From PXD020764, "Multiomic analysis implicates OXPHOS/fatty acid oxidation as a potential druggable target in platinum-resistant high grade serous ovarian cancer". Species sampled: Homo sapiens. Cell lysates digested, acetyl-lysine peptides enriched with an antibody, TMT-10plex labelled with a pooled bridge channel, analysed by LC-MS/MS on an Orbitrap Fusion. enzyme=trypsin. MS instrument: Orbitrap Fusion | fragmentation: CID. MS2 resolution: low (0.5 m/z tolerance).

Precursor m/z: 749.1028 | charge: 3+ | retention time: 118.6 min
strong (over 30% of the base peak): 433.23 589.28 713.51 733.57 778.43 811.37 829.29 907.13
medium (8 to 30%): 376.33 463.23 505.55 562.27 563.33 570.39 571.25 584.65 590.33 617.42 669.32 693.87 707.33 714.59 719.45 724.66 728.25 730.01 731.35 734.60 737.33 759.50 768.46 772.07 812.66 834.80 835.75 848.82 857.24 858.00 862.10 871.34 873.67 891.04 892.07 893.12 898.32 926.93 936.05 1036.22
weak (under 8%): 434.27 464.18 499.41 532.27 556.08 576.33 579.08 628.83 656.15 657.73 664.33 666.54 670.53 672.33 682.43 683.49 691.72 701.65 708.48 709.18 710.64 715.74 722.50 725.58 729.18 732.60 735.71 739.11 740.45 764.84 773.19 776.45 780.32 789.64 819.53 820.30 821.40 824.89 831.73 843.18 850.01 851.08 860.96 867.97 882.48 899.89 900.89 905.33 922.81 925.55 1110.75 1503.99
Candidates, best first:
1. [+229.1629]-GALVVVNDLGGDFK[+42.0106]GVGK[+229.1629] 0.99
Modifications: a TMT 6/10/11-plex tag on the N-terminus, acetylation on K14 and a TMT 6/10/11-plex tag on K18 | Formula: C96[13C]8H171N23[15N]2O29 | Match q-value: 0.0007 | Source protein: Peroxisomal multifunctional enzyme type 2 (HSD17B4, P51659) | Residues whose order the peaks leave open: G1-V4, D8-L9, G11-F13
Assignments:
ion	m/z
y1	376.33
y2	433.23
y2 13C	434.27
y3	532.27
b4	570.39
y4-H2O	571.25
b10^2	584.65
y4	589.28
y4 13C	590.33
b5	669.32
y11^2	682.43
y5	759.50
b6	768.46
b14^2	829.29
b15^2	857.24
b7	882.48
b16^2	907.13
b9	1110.75